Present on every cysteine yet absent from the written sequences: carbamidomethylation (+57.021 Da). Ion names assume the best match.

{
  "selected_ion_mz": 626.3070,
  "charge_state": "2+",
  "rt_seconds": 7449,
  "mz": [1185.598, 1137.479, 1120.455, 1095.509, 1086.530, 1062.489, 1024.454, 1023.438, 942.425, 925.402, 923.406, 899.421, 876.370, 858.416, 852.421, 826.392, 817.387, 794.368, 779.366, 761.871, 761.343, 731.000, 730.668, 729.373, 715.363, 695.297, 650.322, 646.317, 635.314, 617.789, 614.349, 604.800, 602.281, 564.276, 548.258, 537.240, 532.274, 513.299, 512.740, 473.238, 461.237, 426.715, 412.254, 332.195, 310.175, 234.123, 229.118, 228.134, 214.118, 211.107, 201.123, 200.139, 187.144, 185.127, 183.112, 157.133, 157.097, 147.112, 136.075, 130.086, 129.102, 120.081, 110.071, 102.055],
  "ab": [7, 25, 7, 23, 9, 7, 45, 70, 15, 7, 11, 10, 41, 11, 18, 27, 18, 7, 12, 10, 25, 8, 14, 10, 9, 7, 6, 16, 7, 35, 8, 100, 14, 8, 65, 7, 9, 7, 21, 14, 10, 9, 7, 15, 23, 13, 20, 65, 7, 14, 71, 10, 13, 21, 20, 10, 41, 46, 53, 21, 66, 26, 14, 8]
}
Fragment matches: 102.055 -> immonium E, 110.071 -> immonium H, 129.102 -> a(1), 130.086 -> y(1)-NH3, 136.075 -> immonium Y, 147.112 -> y(1), 157.097 -> b(1), 200.139 -> a(2), 228.134 -> b(2), 310.175 -> y(2), 426.715 -> y(6)²⁺, 473.238 -> y(3), 512.740 -> y(8)²⁺, 537.240 -> b(5), 548.258 -> y(9)²⁺, 602.281 -> y(4), 617.789 -> precursor-NH3²⁺, 650.322 -> b(6), 715.363 -> y(5), 779.366 -> b(7), 852.421 -> y(6), 942.425 -> b(8), 1095.509 -> y(9)
Rank 1: (carb)-LAGDHIEYYK
Estimated probability: 0.90
Alternatives: nothing close
Modifications: carbamylation on the N-terminus | Chemical formula: C57H82N14O18 | Error: +5.0 ppm | Backbone bonds with an ion: 8 of 9 | Protein: Mitochondrial inner membrane protein OXA1L (OXA1L, Q15070) | Protein positions: 188-197 | Species: Homo sapiens | Neutral mass: 1250.599 Da | Order taken from the database: G3-D4

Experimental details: Source organism: Homo sapiens. Sample conditions: material: cells; strain: 143B.TK- and its rho0 derivative (mixed); method: SILAC labelling, Q Exactive; silac mix: rho0 cells versus parental 143B.TK- cells; fraction: pH 6. Enzyme used for proteolysis: trypsin. The method of fragmentation was HCD.